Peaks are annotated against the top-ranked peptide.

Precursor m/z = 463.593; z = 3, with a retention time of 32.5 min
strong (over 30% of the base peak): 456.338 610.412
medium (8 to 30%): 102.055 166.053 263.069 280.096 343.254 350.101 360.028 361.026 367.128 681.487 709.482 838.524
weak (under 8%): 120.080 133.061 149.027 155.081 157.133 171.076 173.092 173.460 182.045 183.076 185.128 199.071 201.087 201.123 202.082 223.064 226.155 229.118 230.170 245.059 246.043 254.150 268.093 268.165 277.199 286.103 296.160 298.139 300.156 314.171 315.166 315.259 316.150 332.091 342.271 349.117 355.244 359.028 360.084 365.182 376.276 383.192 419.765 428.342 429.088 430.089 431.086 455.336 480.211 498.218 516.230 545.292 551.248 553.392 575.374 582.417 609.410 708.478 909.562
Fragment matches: 102.06 Imm-E, 155.08 internal PG, 157.13 internal AL-28, 166.05 y1, 173.09 internal EA-28, 183.08 internal EA-18, 185.13 internal AL, 201.09 internal EA, 201.12 internal LS, 202.08 internal SN, 229.12 internal VE, 230.17 tag ion, 254.15 internal PGV, 263.07 y2-17, 268.17 internal LPG, 280.10 y2, 296.16 internal EAL-18, 300.16 internal VEA, 314.17 internal EAL, 315.17 internal LSN, 315.26 a1, 343.25 b1, 349.12 y3-18, 350.10 y3-17, 367.13 y3, 383.19 internal PGVE, 428.34 a2, 456.34 b2, 480.21 y4, 551.25 y5, 553.39 b3, 582.42 a4, 610.41 b4, 681.49 a5, 709.48 b5, 838.52 b6, 909.56 b7
Candidates:
#1 [+229.1629]-ILPGVEALSNM[+15.9949] - high
Chemical formula: C58[13C]4H106N13[15N]O19S | Matched intensity: 79% | Bonds covered: 10 of 10 | Measured neutral mass: 1387.757 Da

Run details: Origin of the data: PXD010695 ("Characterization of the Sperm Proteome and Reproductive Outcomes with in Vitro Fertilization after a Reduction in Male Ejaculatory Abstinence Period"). The sample comes from Homo sapiens. The digest was prepared with trypsin. The instrument was Orbitrap Fusion, and the fragmentation method was HCD.